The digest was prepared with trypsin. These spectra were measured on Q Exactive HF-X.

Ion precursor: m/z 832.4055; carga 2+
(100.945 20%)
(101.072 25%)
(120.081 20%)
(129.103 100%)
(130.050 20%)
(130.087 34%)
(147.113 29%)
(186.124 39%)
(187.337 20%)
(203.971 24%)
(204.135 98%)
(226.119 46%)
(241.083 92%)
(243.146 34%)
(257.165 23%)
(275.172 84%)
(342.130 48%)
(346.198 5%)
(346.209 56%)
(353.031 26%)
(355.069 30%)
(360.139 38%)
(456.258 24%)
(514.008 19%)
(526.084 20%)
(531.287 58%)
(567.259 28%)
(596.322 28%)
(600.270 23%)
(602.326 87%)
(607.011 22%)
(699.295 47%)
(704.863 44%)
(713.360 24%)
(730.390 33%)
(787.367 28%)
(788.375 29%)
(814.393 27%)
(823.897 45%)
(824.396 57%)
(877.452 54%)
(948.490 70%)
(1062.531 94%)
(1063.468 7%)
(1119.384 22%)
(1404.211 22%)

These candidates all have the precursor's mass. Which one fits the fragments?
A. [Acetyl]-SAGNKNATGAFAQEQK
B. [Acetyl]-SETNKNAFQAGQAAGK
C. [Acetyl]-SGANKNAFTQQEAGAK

B; [Acetyl]-SETNKNAFQAGQAAGK.

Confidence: 99%
Ions assigned: 101.072 = immonium Q; 120.081 = immonium F; 129.103 = y1-H2O; 130.050 = b1; 130.087 = y1-NH3; 147.113 = y1; 186.124 = y2-H2O; 204.135 = y2; 241.083 = b2-H2O; 243.146 = internal NK; 275.172 = y3; 342.130 = b3-H2O; 346.209 = y4; 360.139 = b3; 531.287 = y6; 567.259 = b10++; 602.326 = y7; 699.295 = b6-NH3; 713.360 = y8-NH3; 730.390 = y8; 787.367 = b7; 823.897 = parent-NH3++; 824.396 = parent-NH3++ iso1; 877.452 = y9; 948.490 = y10; 1062.531 = y11